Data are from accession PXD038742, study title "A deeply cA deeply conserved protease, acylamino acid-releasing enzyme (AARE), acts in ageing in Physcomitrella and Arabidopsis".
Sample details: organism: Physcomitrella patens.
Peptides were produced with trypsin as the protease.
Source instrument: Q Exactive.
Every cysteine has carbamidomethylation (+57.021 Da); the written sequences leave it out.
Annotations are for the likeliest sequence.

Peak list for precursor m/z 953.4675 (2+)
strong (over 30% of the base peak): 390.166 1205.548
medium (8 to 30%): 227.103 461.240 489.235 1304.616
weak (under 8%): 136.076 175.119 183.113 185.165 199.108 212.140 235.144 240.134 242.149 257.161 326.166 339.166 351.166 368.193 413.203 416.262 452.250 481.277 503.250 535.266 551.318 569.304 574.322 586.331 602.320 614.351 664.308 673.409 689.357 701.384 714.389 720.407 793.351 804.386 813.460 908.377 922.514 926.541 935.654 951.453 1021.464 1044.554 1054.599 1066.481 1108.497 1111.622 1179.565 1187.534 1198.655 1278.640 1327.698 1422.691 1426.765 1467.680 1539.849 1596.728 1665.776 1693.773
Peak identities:
y1+	175.119
y4+	535.266
y5+	664.308
y6+	793.351
y7+	908.377
y8+	1021.464
y9+	1108.497
y10+	1205.548
y11+	1304.616
y12+	1467.680
y13+	1596.728
y14+	1693.773
b5+	602.320
b6+	701.384
y10-H2O+	1187.534
a2+	185.165
a5+	574.322
int(PE-CO)	199.108
int(PE)	227.103
int(PEY)	390.166
int(PSLD)	413.203
int(VPEY)	489.235
imm Y	136.076
Possible identities:
* LVPEYVPSLDEESICR (0.99)
PTMs: only the fixed ones
Elemental formula: C83H132N20O29S
Calculated mass: 1904.9190 Da
Error: +0.8 ppm
Explained intensity: 65%
From protein: Coatomer subunit delta (LOC112273476, A0A2K1IVG4)
Location: 89-104
Neutral mass: 1904.920 Da
Residues whose order the peaks leave open: L1-V2, S13-C15